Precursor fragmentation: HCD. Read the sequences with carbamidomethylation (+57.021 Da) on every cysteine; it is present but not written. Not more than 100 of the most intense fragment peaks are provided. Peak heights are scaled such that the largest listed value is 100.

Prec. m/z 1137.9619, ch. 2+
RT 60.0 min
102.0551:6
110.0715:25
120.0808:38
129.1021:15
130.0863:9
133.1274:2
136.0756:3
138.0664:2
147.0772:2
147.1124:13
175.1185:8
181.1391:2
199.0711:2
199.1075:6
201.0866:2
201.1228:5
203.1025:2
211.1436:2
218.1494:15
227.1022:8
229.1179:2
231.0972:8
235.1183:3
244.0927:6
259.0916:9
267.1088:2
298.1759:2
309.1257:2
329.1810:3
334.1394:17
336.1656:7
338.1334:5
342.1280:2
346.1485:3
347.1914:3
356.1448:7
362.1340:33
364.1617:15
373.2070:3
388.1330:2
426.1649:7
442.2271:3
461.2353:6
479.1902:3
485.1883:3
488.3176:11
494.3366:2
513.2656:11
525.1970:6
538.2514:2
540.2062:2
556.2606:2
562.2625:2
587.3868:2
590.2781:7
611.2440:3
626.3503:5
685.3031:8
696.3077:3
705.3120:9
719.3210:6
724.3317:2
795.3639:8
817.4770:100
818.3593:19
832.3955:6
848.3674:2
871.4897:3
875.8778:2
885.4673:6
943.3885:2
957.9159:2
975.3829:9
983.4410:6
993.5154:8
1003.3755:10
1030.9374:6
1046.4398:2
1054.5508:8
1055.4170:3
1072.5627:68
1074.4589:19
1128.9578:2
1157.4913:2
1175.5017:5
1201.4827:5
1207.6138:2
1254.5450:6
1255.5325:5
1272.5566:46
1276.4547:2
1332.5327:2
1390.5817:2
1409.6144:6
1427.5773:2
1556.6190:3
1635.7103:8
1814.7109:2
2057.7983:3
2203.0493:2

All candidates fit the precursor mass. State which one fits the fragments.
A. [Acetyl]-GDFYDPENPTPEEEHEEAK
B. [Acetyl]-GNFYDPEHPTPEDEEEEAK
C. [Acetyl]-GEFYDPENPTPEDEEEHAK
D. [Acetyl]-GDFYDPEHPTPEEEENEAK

The answer is D.

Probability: 0.90
Fragment assignments:
102.0551 imm E
110.0715 imm H
120.0808 imm F
129.1021 y1-H2O
130.0863 y1-NH3
136.0756 imm Y
147.1124 y1
199.1075 internal-PT
201.0866 internal-EA
201.1228 y2-NH3
218.1494 y2
227.1022 internal-PE
231.0972 internal-EE-CO
235.1183 internal-HP
244.0927 internal-EN
259.0916 internal-EE
267.1088 internal-EH
329.1810 y3-H2O
334.1394 a3
336.1656 internal-HPT
338.1334 internal-PEE-H2O
342.1280 internal-DPE
346.1485 internal-PEH-H2O
347.1914 y3
356.1448 internal-PEE
362.1340 b3
364.1617 internal-PEH
388.1330 internal-EEE
426.1649 internal-DFY
461.2353 y4
479.1902 internal-DPEH
485.1883 internal-PEEE
525.1970 b4
562.2625 internal-PEHPT
590.2781 y5
696.3077 y12-H2O++
705.3120 y12++
719.3210 y6
818.3593 y14++
848.3674 y7
875.8778 y15++
975.3829 a8
1003.3755 b8
1030.9374 y17++
1074.4589 y9
1128.9578 parent-H2O++
1157.4913 y10-H2O
1175.5017 y10
1201.4827 b10
1254.5450 y11-H2O
1255.5325 y11-NH3
1272.5566 y11
1409.6144 y12
1427.5773 b12
1556.6190 b13
1635.7103 y14
1814.7109 b15
2057.7983 b17